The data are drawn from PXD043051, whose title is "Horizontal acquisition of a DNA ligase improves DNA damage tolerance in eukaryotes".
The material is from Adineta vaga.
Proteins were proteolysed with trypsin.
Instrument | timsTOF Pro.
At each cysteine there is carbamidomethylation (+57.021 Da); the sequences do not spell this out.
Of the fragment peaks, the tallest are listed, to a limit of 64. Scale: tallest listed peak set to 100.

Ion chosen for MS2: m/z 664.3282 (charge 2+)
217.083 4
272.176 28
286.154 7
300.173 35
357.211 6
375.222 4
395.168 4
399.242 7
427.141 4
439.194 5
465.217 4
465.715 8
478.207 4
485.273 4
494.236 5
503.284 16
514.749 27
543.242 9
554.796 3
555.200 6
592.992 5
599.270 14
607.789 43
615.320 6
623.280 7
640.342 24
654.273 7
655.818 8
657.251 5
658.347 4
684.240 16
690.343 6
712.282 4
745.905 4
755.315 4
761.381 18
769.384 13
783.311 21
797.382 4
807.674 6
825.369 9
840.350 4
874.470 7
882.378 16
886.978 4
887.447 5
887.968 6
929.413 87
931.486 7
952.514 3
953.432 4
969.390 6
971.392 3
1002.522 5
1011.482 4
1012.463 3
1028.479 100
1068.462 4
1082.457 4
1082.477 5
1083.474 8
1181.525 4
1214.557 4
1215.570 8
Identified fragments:
y3+	375.222
y4+	503.284
y5+	640.342
y8+	1028.479
y8++	514.749
y9+	1214.557
y9++	607.789
b2+	300.173
b6+	825.369
b7+	953.432
b8+	1082.477
b9+	1181.525
y3-H2O+	357.211
y4-H2O+	485.273
y9-NH3++	599.270
a2+	272.176
a6+	797.382
precursor-NH3++	655.818
HQE internal	395.168
HQEV internal	494.236
Candidate: IWICDHQEVK
P(correct): 99%
Could also be: none close
Theoretical neutral mass: 1326.6391 Da | Mass error: +2.1 ppm | Cleavages seen: 7 of 9 | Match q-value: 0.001 | Order not shown by the fragments: I3-D5